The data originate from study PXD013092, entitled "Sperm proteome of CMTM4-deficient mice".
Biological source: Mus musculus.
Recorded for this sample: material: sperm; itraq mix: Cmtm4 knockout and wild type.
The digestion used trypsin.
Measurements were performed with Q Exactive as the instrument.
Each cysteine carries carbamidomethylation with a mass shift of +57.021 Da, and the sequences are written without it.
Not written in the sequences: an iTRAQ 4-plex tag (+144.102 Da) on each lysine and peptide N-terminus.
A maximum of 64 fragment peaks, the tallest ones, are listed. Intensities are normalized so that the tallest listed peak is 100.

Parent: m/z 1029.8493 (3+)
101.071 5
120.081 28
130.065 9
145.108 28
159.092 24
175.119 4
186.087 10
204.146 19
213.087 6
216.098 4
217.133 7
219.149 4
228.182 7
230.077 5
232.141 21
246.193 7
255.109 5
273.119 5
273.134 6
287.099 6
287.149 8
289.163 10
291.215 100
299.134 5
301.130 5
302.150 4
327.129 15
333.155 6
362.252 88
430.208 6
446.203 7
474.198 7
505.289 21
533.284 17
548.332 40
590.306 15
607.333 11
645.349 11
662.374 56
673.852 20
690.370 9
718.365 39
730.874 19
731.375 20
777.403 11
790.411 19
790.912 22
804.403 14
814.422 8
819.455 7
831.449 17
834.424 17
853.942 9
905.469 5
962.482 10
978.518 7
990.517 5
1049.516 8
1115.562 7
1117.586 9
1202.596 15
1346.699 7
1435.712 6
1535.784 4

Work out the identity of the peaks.
- 101.07: immonium Q
- 120.08: immonium F
- 145.11: tag ion
- 159.09: immonium W
- 186.09: int. GQ
- 204.15: a(1)
- 213.09: int. PD
- 216.10: int. QS
- 230.08: int. DN
- 232.14: b(1)
- 255.11: int. GQS-H2O
- 273.12: int. GQS
- 273.13: int. NW-CO
- 287.10: int. GN[Deamidated]N
- 289.16: b(2)
- 291.22: y(1)
- 301.13: int. NW
- 302.15: int. GPF
- 327.13: int. PDN
- 333.16: int. FGQ
- 362.25: y(2)
- 430.21: int. PFGQ
- 474.20: int. PDNF
- 505.29: a(4)
- 533.28: b(4)
- 548.33: y(3)
- 590.31: b(5)
- 607.33: b(10)-H2O^2
- 645.35: y(4)-NH3
- 662.37: y(4)
- 673.85: b(11)^2
- 690.37: a(6)
- 718.37: b(6)
- 730.87: b(12)^2
- 731.38: b(12)^2 13C
- 777.40: y(5)
- 804.40: b(13)^2
- 814.42: b(7)-NH3
- 831.45: b(7)
- 834.42: y(6)
- 853.94: b(14)^2
- 905.47: y(7)
- 962.48: y(8)
- 978.52: b(8)
- 1049.52: y(9)
- 1117.59: b(9)-NH3
- 1346.70: b(11)

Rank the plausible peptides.
SGPFGQIFRPDNFVFGQSGAGN[Deamidated]NWAK
Reliability: 98%
Also possible: -

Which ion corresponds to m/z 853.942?
That's b(14)^2 at m/z 853.942, in other words the first 14 residues (SGPFGQIFRPDNFV), charge 2+.

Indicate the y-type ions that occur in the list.
y1, y2, y3, y4, y5, y6, y7, y8 and y9.

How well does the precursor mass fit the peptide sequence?
Referenced to the computed m/z of 1029.8487, the error is +0.6 ppm.

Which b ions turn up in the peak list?
b1, b2, b4, b5, b6, b7, b8, b11, b12, b13 and b14.